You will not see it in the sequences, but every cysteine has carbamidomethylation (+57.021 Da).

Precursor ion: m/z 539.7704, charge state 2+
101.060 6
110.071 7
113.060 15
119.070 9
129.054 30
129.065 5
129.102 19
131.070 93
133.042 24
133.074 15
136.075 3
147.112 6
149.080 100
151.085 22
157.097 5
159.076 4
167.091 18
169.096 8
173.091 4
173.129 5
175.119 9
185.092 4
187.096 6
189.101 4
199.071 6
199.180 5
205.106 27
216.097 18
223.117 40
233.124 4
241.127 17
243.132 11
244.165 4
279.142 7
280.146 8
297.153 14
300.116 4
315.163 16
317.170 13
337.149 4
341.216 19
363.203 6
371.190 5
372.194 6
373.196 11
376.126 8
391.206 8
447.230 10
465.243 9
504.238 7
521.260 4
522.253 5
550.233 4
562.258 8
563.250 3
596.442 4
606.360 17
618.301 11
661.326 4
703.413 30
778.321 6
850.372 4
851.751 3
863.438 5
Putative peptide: TNCPPPAPPK
Probability: 90%
Mods: only the fixed ones
Molecular formula: C47H75N13O14S
Theoretical neutral mass: 1077.5277 Da
Explained intensity: 19%
Ions assigned: y1 at 147.112; y2 at 244.165; y3 at 341.216; y6 at 606.360; y7 at 703.413; y8 at 863.438; b2 at 216.097; b3 at 376.126; y1-H2O at 129.102; b2-NH3 at 199.071; immonium C(cam) at 133.042

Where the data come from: The sample was obtained from Mus musculus. Conditions of this sample: strain: C57BL/6; material: testis lysate; treatment: anti-TSSK2 immunoprecipitation; extract: co-immunoprecipitation on Protein G beads. Protein digestion was performed with trypsin. Setup: Q Exactive HF, HCD.